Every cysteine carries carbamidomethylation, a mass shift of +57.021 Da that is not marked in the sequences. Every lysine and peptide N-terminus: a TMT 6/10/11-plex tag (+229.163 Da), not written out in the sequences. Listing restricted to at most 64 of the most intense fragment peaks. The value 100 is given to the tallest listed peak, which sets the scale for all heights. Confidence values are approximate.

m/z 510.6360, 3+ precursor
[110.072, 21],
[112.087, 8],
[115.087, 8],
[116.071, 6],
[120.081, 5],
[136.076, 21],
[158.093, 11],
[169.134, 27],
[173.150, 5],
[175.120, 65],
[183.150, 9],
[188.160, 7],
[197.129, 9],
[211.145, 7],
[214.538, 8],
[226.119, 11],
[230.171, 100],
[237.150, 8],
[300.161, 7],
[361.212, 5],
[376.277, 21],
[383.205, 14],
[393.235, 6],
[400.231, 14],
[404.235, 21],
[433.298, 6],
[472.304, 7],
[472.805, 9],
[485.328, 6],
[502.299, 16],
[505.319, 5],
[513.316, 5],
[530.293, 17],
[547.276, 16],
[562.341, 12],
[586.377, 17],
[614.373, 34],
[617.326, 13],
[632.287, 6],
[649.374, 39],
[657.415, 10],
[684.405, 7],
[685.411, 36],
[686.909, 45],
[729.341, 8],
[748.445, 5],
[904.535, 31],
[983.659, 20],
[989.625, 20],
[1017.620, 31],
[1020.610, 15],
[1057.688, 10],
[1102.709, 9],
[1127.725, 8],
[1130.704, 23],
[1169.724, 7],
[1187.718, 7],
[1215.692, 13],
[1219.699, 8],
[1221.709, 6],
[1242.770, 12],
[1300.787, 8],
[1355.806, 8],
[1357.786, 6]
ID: SSPLAPVSGEK
P(correct): 99%
Cleavages seen: 8 of 10
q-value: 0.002
Protein: Lipase maturation factor 2 (LMF2, Q9BU23)
Organism: Homo sapiens
Peak annotations:
[110.072, 21] [?],
[112.087, 8] [?],
[115.087, 8] [?],
[116.071, 6] [?],
[120.081, 5] [?],
[136.076, 21] [?],
[158.093, 11] [?],
[169.134, 27] [?],
[173.150, 5] [?],
[175.120, 65] [?],
[183.150, 9] [?],
[188.160, 7] [?],
[197.129, 9] [?],
[211.145, 7] [?],
[214.538, 8] [?],
[226.119, 11] [?],
[230.171, 100] [whole tag],
[237.150, 8] [?],
[300.161, 7] [?],
[361.212, 5] [?],
[376.277, 21] [y(1)],
[383.205, 14] [?],
[393.235, 6] [?],
[400.231, 14] [?],
[404.235, 21] [b(2)],
[433.298, 6] [?],
[472.304, 7] [?],
[472.805, 9] [?],
[485.328, 6] [?],
[502.299, 16] [?],
[505.319, 5] [y(2)],
[513.316, 5] [?],
[530.293, 17] [?],
[547.276, 16] [?],
[562.341, 12] [y(3)],
[586.377, 17] [a(4)],
[614.373, 34] [b(4)],
[617.326, 13] [?],
[632.287, 6] [?],
[649.374, 39] [y(4)],
[657.415, 10] [a(5)],
[684.405, 7] [?],
[685.411, 36] [b(5)],
[686.909, 45] [?],
[729.341, 8] [?],
[748.445, 5] [y(5)],
[904.535, 31] [?],
[983.659, 20] [?],
[989.625, 20] [?],
[1017.620, 31] [?],
[1020.610, 15] [?],
[1057.688, 10] [?],
[1102.709, 9] [?],
[1127.725, 8] [?],
[1130.704, 23] [?],
[1169.724, 7] [?],
[1187.718, 7] [?],
[1215.692, 13] [?],
[1219.699, 8] [?],
[1221.709, 6] [?],
[1242.770, 12] [?],
[1300.787, 8] [?],
[1355.806, 8] [?],
[1357.786, 6] [?]

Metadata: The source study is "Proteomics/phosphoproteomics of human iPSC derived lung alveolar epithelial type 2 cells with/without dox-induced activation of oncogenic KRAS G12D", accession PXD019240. The sample is from Homo sapiens. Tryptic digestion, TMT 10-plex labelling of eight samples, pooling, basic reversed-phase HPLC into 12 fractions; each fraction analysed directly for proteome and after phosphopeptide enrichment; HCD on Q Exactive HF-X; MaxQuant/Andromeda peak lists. For digestion, trypsin was used. The data come from Q Exactive HF-X. Fragments with a clear isotope pattern were recalculated as singly charged ions.